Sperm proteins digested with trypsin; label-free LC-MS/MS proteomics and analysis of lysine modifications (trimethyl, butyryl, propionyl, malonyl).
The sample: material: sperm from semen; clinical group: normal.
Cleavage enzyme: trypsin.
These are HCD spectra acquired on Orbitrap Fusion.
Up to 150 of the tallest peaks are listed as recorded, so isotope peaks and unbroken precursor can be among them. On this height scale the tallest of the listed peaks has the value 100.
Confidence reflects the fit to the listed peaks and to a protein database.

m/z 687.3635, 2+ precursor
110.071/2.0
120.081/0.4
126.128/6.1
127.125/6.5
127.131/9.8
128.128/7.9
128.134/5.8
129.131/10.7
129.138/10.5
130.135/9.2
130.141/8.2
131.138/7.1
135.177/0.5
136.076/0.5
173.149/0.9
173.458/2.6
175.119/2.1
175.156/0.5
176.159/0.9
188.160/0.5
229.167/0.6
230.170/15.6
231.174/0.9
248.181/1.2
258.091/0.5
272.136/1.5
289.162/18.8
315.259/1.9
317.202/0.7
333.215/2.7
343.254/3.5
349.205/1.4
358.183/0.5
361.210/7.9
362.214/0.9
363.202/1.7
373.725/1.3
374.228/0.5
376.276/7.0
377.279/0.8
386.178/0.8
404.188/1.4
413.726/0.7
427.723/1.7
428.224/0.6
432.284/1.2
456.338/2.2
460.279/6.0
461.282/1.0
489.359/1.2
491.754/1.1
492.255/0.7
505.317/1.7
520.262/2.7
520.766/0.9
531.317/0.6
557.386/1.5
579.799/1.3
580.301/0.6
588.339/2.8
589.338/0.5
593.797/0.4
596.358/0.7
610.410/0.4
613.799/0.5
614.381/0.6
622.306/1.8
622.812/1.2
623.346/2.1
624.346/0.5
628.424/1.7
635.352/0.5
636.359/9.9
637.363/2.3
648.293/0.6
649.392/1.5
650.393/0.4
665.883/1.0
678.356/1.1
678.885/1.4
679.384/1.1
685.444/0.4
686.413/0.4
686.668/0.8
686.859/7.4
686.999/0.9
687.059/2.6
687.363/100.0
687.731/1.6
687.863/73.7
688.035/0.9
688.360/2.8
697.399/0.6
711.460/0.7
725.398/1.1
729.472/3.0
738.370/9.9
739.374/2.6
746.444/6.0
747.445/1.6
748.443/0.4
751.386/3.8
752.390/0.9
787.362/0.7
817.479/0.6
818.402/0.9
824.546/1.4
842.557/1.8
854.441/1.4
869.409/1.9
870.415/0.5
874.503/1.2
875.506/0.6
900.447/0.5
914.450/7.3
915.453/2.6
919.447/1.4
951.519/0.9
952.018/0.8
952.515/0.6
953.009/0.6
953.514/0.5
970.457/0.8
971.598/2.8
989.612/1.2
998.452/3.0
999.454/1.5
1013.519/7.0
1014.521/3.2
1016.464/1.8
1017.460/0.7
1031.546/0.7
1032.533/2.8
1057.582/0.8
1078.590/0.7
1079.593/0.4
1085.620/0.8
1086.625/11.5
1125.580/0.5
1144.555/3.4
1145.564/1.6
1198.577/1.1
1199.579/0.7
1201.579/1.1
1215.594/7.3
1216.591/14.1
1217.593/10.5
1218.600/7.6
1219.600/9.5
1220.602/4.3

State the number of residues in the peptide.
7 amino acid residues.

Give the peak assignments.
m/z 376.276: y1+ +K(tmt)
m/z 505.317: y2+ +E
m/z 636.359: y3+ +M
m/z 751.386: y4+ +D
m/z 914.450: y5+ +Y
m/z 1013.519: y6+ +V
m/z 361.210: b1+ +(tmt)-M
m/z 460.279: b2+ +V
m/z 623.346: b3+ +Y
m/z 738.370: b4+ +D
m/z 869.409: b5+ +M
m/z 998.452: b6+ +E
m/z 333.215: a1+
m/z 432.284: a2+
m/z 970.457: a6+
m/z 678.356: precursor-H2O++
m/z 687.363: precursor++
m/z 136.076: imm. Y
m/z 230.170: cleaved tag
m/z 126.128: reporter
m/z 127.125: reporter
m/z 127.131: reporter
m/z 128.128: reporter
m/z 128.134: reporter
m/z 129.131: reporter
m/z 129.138: reporter
m/z 130.135: reporter
m/z 130.141: reporter
m/z 131.138: reporter
m/z 231.174: cleaved tag iso1
m/z 362.214: b1+ iso1
m/z 377.279: y1+ iso1
m/z 461.282: b2+ iso1
m/z 624.346: b3+ iso1
m/z 637.363: y3+ iso1
m/z 687.863: precursor++ iso1
m/z 688.360: precursor++ iso2
m/z 739.374: b4+ iso1
m/z 752.390: y4+ iso1
m/z 870.415: b5+ iso1
m/z 915.453: y5+ iso1
m/z 999.454: b6+ iso1
m/z 1014.521: y6+ iso1

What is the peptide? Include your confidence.
#1 (tmt)-MVYDMEK(tmt) - firm, 99%
Probably mixed in: (tmt)-ILTATIENNR, charge 2, m/z 687.40; its peaks: y1+ 175.119, y2+ 289.162, b2+ 456.338, b3+ 557.386, b4+ 628.424, b5+ 729.472, b6+ 842.557, b7+ 971.598, y9+ 1031.546